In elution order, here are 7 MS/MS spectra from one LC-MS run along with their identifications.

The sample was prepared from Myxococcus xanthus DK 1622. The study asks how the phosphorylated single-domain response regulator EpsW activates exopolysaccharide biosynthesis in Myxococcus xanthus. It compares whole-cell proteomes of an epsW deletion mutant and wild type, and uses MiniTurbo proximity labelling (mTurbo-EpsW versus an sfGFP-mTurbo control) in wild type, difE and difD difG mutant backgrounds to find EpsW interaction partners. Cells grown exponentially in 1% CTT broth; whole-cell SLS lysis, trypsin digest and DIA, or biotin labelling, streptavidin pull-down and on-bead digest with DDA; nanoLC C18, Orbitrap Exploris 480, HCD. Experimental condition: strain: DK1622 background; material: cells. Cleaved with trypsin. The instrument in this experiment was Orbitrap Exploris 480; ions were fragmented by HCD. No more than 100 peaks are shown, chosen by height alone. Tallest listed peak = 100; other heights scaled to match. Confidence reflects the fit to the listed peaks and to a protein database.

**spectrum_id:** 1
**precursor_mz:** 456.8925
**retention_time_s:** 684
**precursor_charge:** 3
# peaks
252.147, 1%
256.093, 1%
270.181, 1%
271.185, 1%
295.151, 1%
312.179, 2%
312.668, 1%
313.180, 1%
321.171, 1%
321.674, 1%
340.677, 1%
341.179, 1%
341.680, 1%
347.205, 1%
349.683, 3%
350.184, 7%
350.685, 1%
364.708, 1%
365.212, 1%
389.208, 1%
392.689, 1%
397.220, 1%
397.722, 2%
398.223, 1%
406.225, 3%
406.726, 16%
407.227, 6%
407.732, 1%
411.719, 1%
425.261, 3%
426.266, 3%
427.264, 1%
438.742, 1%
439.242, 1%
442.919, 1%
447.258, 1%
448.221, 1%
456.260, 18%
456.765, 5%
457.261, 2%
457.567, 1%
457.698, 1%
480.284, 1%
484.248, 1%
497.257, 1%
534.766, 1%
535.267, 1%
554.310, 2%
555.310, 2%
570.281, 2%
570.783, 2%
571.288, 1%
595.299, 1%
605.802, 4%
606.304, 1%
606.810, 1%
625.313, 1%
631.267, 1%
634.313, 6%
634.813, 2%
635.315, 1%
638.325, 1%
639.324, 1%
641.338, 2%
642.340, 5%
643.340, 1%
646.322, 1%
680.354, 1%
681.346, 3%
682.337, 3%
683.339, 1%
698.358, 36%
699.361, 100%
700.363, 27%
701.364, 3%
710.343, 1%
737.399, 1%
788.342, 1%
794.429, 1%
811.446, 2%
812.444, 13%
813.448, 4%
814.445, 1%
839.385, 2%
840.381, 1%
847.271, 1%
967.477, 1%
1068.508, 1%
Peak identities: 480.284 is y4 | 595.299 is y5 +D | 710.343 is y6 +D | 839.385 is y7 +E | 967.477 is y8 +K | 484.248 is y8(2+) | 1068.508 is y9 +T | 534.766 is y9(2+) | 570.281 is y10(2+) +A | 605.802 is y11(2+) +A | 634.313 is y12(2+) +G | 625.313 is y12-H2O(2+) | 641.338 is b7-H2O | 321.171 is b7-H2O(2+) | 570.783 is y10(2+) iso1 | 571.288 is y10(2+) iso2 | 606.304 is y11(2+) iso1 | 606.810 is y11(2+) iso2 | 634.813 is y12(2+) iso1 | 635.315 is y12(2+) iso2 | 840.381 is y7 iso1
Top hit: TGAATKEDDFVSK
P(correct): 90%
Also possible: none close
Modified residues: none | Precursor error: -0.9 ppm | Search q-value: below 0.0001 | Protein: DNA gyrase subunit A (gyrA, Q1DE91) | Location: 599-611
Probable second peptide in the scan: VIGSELHR, 2+, precursor 455.76. Ions: 270.181 is b3 | 312.179 is y2 | 425.261 is y3 | 698.358 is y6 | 811.446 is y7

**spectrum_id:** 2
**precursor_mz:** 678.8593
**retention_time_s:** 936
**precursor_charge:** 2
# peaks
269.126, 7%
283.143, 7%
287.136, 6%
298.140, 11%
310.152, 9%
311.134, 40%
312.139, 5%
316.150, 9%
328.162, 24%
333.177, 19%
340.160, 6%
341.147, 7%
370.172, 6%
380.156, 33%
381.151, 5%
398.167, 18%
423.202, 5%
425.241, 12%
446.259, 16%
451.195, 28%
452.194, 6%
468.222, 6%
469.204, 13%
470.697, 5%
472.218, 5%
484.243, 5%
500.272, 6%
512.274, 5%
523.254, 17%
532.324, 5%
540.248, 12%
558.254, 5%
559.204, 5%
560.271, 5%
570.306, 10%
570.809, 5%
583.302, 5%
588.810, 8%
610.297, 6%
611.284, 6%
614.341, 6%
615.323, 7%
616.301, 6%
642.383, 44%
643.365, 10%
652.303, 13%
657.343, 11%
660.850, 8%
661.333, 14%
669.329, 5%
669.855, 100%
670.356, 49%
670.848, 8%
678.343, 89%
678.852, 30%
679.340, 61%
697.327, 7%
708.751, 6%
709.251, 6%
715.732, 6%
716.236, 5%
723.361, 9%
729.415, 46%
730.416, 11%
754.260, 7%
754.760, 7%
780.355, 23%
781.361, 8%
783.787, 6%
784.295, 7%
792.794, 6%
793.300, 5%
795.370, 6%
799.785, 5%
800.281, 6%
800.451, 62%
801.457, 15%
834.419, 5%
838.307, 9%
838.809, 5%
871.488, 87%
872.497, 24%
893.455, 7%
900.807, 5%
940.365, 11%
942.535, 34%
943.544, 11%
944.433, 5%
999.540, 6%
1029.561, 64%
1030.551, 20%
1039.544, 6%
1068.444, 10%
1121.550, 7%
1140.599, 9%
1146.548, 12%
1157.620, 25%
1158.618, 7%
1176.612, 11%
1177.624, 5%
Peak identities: 333.177 is y3 +DAK | 446.259 is y4 +L | 642.383 is y6 +PV | 729.415 is y7 +S | 800.451 is y8 +A | 871.488 is y9 +A | 942.535 is y10 +A | 1029.561 is y11 +S | 1157.620 is y12 +Q | 328.162 is b3 +QAQ | 316.150 is y3-NH3 | 1140.599 is y12-NH3 | 570.306 is y12-H2O(2+) | 310.152 is b3-H2O | 311.134 is b3-NH3 | 398.167 is b4-NH3 | 468.222 is b5-H2O | 469.204 is b5-NH3 | 610.297 is b7-H2O | 611.284 is b7-NH3 | 697.327 is b8-H2O | 795.370 is b9-NH3 | 893.455 is b10-H2O | 1121.550 is b12-H2O | 669.855 is p-H2O(2+) | 269.126 is internal AQS-H2O | 287.136 is internal AQS | 425.241 is internal PVLD | 312.139 is b3-NH3 iso1 | 570.809 is y12-H2O(2+) iso1 | 670.356 is p-H2O(2+) iso1 | 730.416 is y7 iso1 | 801.457 is y8 iso1 | 872.497 is y9 iso1 | 943.544 is y10 iso1 | 1158.618 is y12 iso1
Top hit: QAQSAAASPVLDAK
P(correct): 99%
Also possible: none close
Modified residues: none | Precursor error: -0.3 ppm | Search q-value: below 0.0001 | Protein: ClpA/B family protein (MXAN_4178, Q1D4S0) | Location: 239-252

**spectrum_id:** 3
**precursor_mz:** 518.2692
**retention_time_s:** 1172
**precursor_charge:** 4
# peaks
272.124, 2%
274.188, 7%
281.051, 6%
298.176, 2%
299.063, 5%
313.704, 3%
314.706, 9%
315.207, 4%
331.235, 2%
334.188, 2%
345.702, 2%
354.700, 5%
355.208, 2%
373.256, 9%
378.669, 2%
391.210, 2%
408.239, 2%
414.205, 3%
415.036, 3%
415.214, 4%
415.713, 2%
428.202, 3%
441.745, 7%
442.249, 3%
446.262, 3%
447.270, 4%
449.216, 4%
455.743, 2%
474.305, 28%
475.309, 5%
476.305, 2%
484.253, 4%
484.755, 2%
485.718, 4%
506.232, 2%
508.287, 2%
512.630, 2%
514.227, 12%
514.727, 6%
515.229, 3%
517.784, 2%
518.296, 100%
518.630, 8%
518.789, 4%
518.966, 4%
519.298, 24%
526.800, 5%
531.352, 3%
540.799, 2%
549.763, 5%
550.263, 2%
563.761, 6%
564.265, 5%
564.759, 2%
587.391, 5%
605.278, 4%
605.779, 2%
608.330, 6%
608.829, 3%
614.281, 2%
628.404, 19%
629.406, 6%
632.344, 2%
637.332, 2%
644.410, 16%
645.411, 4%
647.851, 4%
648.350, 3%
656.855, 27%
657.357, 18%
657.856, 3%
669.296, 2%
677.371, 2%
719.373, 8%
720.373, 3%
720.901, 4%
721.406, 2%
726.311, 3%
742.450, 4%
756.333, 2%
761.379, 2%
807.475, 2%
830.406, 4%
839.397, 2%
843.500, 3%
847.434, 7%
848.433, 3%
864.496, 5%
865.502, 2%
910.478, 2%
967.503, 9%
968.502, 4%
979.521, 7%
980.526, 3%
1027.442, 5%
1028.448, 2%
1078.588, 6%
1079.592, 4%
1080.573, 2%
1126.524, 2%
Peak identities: 331.235 is y3 +LAK | 531.352 is y5 +SL | 628.404 is y6 +P | 314.706 is y6(2+) | 742.450 is y7 +N | 843.500 is y8 +T | 608.330 is y12(2+) | 408.239 is b4 | 756.333 is b7 +MGC[Carbamidomethyl] | 378.669 is b7(2+) | 428.202 is b8(2+) +V | 485.718 is b9(2+) +D | 1027.442 is b10 +G | 514.227 is b10(2+) | 1126.524 is b11 +V | 563.761 is b11(2+) | 614.281 is b12(2+) +T | 391.210 is b4-NH3 | 605.278 is b12-H2O(2+) | 272.124 is internal VDG | 298.176 is internal PSL | 315.207 is y6(2+) iso1 | 514.727 is b10(2+) iso1 | 515.229 is b10(2+) iso2 | 564.265 is b11(2+) iso1 | 605.779 is b12-H2O(2+) iso1 | 608.829 is y12(2+) iso1 | 629.406 is y6 iso1 | 1028.448 is b10 iso1
Top hit: KAHAMGC[Carbamidomethyl]VDGVTTNPSLLAK
P(correct): 99%
Also possible: none close
Modified residues: carbamidomethylation on C7 | Precursor error: +3.8 ppm | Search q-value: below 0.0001 | Protein: Probable transaldolase (tal, Q1CZW4) | Location: 15-34

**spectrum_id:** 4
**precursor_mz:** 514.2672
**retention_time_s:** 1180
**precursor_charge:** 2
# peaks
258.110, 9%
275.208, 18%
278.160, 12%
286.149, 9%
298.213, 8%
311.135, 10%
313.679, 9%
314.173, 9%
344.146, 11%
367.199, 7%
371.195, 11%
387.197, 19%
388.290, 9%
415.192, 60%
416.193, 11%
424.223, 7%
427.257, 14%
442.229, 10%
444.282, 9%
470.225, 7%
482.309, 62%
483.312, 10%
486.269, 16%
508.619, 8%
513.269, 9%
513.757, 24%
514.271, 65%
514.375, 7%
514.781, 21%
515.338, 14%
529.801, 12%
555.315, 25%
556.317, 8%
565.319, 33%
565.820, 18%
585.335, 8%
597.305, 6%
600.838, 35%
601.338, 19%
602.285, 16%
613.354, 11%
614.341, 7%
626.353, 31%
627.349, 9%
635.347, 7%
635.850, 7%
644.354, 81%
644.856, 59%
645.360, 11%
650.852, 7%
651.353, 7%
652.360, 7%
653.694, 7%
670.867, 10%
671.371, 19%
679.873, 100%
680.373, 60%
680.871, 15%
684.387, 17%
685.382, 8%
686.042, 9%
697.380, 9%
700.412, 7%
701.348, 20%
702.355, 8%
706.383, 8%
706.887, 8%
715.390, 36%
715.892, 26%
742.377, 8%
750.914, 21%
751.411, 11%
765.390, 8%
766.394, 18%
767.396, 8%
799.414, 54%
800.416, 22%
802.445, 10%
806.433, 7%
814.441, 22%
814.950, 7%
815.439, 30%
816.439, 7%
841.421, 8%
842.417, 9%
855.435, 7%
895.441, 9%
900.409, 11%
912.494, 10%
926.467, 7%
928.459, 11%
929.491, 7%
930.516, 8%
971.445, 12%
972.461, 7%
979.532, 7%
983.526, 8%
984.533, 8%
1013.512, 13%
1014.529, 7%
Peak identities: 482.309 is y4 | 613.354 is y5 +M | 684.387 is y6 +A | 799.414 is y7 +D | 928.459 is y8 +E | 344.146 is b3 +VED | 483.312 is y4 iso1 | 800.416 is y7 iso1
Top hit: VEDAMPPLR
P(correct): 90%
Also possible: none close
Modified residues: none | Precursor error: +2.9 ppm | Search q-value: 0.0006 | Protein: Polyketide synthase type I (MXAN_4530, Q1D3S5) | Location: 2089-2097
Probable second peptide in the scan: LALEQAAASAAQQREELKK, 4+, precursor 514.54. Ions: 275.208 is y2 | 298.213 is b3 | 388.290 is y3 | 427.257 is b4 | 555.315 is b5 | 626.353 is b6

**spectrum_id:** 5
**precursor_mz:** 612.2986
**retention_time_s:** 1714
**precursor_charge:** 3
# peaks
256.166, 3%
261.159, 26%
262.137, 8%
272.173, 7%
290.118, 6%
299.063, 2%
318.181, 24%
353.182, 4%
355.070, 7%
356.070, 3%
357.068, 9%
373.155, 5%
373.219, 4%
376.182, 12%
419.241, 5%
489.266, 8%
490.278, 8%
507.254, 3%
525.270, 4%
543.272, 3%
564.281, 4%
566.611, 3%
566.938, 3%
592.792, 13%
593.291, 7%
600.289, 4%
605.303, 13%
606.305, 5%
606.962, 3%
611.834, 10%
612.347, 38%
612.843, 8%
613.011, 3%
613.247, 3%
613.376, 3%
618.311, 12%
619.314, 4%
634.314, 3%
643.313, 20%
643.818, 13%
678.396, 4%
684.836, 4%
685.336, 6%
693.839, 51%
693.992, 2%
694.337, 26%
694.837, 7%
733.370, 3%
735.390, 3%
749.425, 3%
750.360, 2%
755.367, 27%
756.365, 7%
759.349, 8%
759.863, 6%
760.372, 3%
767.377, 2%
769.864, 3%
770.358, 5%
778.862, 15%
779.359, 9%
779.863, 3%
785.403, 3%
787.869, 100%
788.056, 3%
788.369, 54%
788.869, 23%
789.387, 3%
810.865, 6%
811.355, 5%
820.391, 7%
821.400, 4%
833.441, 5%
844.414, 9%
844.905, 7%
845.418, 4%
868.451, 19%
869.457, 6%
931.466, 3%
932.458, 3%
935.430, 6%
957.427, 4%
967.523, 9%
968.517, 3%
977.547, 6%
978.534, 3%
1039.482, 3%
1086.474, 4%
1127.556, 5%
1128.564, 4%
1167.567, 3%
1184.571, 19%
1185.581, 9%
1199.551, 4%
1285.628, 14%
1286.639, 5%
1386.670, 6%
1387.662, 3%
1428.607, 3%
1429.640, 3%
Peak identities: 262.137 is y2 +DK | 376.182 is y3 +N | 489.266 is y4 +L | 618.311 is y5 +E | 755.367 is y6 +H | 868.451 is y7 +L | 967.523 is y8 +V | 1127.556 is y9 +C[Carbamidomethyl] | 564.281 is y9(2+) | 1184.571 is y10 +G | 592.792 is y10(2+) | 1285.628 is y11 +T | 643.313 is y11(2+) | 1386.670 is y12 +T | 693.839 is y12(2+) | 759.349 is y13(2+) +M | 787.869 is y14(2+) +G | 844.414 is y15(2+) +L | 261.159 is b2 +FL | 318.181 is b3 +G | 634.314 is y11-H2O(2+) | 684.836 is y12-H2O(2+) | 750.360 is y13-H2O(2+) | 778.862 is b14-NH3(2+) | 290.118 is internal GMT | 593.291 is y10(2+) iso1 | 619.314 is y5 iso1 | 643.818 is y11(2+) iso1 | 685.336 is y12-H2O(2+) iso1 | 694.337 is y12(2+) iso1 | 694.837 is y12(2+) iso2 | 756.365 is y6 iso1 | 779.359 is b14-NH3(2+) iso1 | 779.863 is b14-NH3(2+) iso2 | 788.369 is y14(2+) iso1 | 788.869 is y14(2+) iso2 | 869.457 is y7 iso1 | 1128.564 is y9 iso1 | 1185.581 is y10 iso1 | 1286.639 is y11 iso1 | 1387.662 is y12 iso1
Top hit: FLGMTTGC[Carbamidomethyl]VLHELNDK
P(correct): 99%
Also possible: none close
Modified residues: carbamidomethylation on C8 | Precursor error: -0.7 ppm | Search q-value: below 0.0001 | Protein: Protein translocase subunit SecA (secA, Q1D1H8) | Location: 149-164

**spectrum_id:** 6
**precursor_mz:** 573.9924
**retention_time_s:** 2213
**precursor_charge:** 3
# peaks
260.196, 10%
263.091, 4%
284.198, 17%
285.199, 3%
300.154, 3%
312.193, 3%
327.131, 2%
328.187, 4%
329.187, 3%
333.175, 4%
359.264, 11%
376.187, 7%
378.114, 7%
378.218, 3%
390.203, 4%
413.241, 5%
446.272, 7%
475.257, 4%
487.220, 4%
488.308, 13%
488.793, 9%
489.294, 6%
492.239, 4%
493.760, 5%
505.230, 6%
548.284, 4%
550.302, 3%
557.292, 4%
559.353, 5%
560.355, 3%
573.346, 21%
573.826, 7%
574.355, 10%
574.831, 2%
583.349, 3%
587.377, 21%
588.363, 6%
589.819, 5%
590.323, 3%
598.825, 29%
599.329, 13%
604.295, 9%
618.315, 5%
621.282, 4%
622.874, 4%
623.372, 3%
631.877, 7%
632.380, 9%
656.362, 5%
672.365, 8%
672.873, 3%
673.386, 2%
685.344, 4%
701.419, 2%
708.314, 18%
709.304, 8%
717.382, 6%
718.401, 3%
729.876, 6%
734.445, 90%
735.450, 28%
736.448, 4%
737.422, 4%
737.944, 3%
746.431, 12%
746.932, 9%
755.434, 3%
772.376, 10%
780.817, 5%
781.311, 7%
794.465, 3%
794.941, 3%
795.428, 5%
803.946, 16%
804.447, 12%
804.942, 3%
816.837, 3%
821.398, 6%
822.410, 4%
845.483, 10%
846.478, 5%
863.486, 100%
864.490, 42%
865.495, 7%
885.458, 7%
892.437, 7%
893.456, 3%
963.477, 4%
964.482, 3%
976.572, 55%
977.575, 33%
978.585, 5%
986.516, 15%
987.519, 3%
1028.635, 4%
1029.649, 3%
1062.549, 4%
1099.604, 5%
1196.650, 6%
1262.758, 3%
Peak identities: 333.175 is y3 +GEK | 559.353 is y5 +LL | 701.419 is y7 +AA | 1028.635 is y10 +TLL | 583.349 is y11(2+) +H | 1262.758 is y12 +P | 631.877 is y12(2+) | 746.431 is y15(2+) +GTA | 803.946 is y16(2+) +D | 622.874 is y12-H2O(2+) | 737.422 is y15-H2O(2+) | 794.941 is y16-H2O(2+) | 795.428 is y16-NH3(2+) | 560.355 is y5 iso1 | 623.372 is y12-H2O(2+) iso1 | 632.380 is y12(2+) iso1 | 746.932 is y15(2+) iso1 | 804.447 is y16(2+) iso1 | 804.942 is y16(2+) iso2
Top hit: LDGTAPHTLLAALLGEK
P(correct): 90%
Also possible: none close
Modified residues: none | Precursor error: -0.8 ppm | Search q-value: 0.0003 | Protein: DNA helicase (MXAN_0520, Q1DEY4) | Location: 34-50
Probable second peptide in the scan: SAAVDLVVAAISEESTR, 3+, precursor 573.30. Ions: 492.239 is y4 | 557.292 is b6 | 621.282 is y5 | 656.362 is b7 | 708.314 is y6 | 755.434 is b8 | 821.398 is y7 | 892.437 is y8 | 963.477 is y9 | 1062.549 is y10

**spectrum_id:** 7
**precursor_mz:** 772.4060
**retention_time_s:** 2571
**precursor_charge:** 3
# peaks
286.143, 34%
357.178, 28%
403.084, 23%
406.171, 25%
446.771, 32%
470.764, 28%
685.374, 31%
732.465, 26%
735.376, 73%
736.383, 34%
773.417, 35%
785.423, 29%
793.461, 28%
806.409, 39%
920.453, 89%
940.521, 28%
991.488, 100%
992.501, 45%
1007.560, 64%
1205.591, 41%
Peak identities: 735.376 is y7 | 806.409 is y8 +A | 920.453 is y9 +N | 991.488 is y10 +A | 1205.591 is y12 +DV | 685.374 is b7 | 940.521 is b10 +AIA | 286.143 is internal AVD | 357.178 is internal AAVD | 736.383 is y7 iso1
Top hit: FAPGVNVAIAAVDVANAGATLMDK
P(correct): 90%
Also possible: none close
Modified residues: none | Precursor error: -1.3 ppm | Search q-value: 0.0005 | Protein: Uncharacterized protein (MXAN_6152, Q1CZ90) | Location: 355-378